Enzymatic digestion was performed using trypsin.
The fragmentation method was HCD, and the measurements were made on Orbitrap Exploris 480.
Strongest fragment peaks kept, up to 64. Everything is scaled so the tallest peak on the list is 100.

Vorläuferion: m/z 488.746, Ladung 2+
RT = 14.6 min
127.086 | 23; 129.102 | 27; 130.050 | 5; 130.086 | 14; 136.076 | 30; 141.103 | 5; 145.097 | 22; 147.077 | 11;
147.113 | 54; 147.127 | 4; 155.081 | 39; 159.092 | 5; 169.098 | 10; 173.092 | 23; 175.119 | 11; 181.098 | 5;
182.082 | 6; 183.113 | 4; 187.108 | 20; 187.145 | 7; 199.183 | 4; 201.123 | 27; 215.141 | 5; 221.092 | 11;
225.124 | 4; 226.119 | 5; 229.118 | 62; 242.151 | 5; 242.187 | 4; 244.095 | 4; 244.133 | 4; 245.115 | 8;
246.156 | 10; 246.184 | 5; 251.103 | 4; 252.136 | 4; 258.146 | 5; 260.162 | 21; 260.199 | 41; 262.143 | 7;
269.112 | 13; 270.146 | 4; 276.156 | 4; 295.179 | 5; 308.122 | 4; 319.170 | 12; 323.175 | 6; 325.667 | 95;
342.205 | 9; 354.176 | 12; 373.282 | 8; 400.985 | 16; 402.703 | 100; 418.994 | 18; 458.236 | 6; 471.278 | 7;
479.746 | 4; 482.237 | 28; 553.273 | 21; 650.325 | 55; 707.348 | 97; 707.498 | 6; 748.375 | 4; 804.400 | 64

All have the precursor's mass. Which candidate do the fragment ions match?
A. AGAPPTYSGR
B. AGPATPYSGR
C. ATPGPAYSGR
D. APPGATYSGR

Answer: C, ATPGPAYSGR. How many b and y ions does each candidate match? 3 for A, 4 for B, 12 for C and 5 for D.

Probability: 99%
Annotated peaks:
mz,ion
136.08,imm(Y)
141.10,int PA-CO
145.10,a(2)
155.08,b(2)-H2O
169.10,int PA
173.09,b(2)
175.12,y(1)
226.12,int GPA
242.15,a(3)
251.10,int YS
252.14,b(3)-H2O
270.15,b(3)
308.12,int YSG
319.17,y(3)
325.67,y(6) 2+
354.18,y(7) 2+
402.70,y(8) 2+
482.24,y(4)
553.27,y(5)
650.33,y(6)
707.35,y(7)
804.40,y(8)